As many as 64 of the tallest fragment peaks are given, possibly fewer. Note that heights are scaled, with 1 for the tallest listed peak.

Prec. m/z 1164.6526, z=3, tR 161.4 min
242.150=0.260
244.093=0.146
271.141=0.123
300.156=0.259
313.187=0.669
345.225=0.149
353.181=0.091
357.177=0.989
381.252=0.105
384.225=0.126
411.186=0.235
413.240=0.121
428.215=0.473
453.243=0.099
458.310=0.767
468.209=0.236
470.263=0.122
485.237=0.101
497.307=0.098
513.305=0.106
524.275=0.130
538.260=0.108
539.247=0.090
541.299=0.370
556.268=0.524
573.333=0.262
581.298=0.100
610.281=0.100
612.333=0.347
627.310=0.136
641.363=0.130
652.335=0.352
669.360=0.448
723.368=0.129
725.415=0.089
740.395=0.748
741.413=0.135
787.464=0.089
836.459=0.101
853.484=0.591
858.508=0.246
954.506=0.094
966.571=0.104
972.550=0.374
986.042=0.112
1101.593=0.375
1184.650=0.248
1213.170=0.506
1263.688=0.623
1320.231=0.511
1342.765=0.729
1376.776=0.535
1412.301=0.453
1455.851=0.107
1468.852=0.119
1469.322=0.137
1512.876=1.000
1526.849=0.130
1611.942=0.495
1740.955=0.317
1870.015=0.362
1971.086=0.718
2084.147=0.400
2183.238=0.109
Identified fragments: 345.225: y(3), 458.310: y(4), 573.333: y(5), 787.464: y(7), 858.508: y(8), 972.550: y(9), 1101.593: y(10), 1342.765: y(12), 1455.851: y(13), 1512.876: y(14), 1611.942: y(15), 1740.955: y(16), 1870.015: y(17), 1971.086: y(18), 986.042: y(18)++, 2084.147: y(19), 2183.238: y(20), 1184.650: y(22)++, 1213.170: y(23)++, 1263.688: y(24)++, 1320.231: y(25)++, 1376.776: y(26)++, 1412.301: y(27)++, 1468.852: y(28)++, 313.187: b(3), 556.268: b(5), 669.360: b(6), 740.395: b(7), 853.484: b(8), 966.571: b(9), 538.260: b(5)-H2O, 539.247: b(5)-NH3, 652.335: b(6)-NH3, 723.368: b(7)-NH3, 836.459: b(8)-NH3, 641.363: a(6), 242.150: internal-QL, 244.093: internal-QD, 300.156: internal-DIA, 357.177: internal-LQD, 413.240: internal-DIAI, 428.215: internal-QDIA, 470.263: internal-LQDI, 485.237: internal-QLQD
Match: AQLQDIAILTGGQVITEEVGLKLENATLDLLGR
Conf.: 0.98
Modifications: none
Precursor error: +3.2 ppm
Explained intensity: 84%
Measured neutral mass: 3490.936 Da
Stretches of unproven order: A1-L3, Q4-D5, G12-Q13, K22-L23, T27-L28, L31-R33

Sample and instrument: The sample derives from Microbacterium sp. Digestion protease: trypsin. Mass spectrometer used: Q Exactive HF.